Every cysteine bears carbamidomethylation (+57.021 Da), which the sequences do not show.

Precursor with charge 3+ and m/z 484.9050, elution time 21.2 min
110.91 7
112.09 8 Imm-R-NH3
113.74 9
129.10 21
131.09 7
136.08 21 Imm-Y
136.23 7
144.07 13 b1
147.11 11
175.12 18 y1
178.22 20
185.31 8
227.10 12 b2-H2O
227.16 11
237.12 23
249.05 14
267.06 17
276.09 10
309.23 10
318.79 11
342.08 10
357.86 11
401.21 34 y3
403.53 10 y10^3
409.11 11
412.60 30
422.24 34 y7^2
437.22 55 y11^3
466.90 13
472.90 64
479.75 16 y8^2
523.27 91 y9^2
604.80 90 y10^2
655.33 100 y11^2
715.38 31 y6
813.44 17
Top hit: (ac)-TTYSDKGEKPER (0.99)
Molecular formula: C61H97N17O24; Calculated mass: 1451.6892 Da; Share of listed intensity explained: 61%; Cleavages seen: 8 of 11; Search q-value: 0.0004; Neutral mass: 1451.693 Da

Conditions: Proteolysis: trypsin. Mass spectrometer: Orbitrap Fusion Lumos. Fragmentation method: HCD.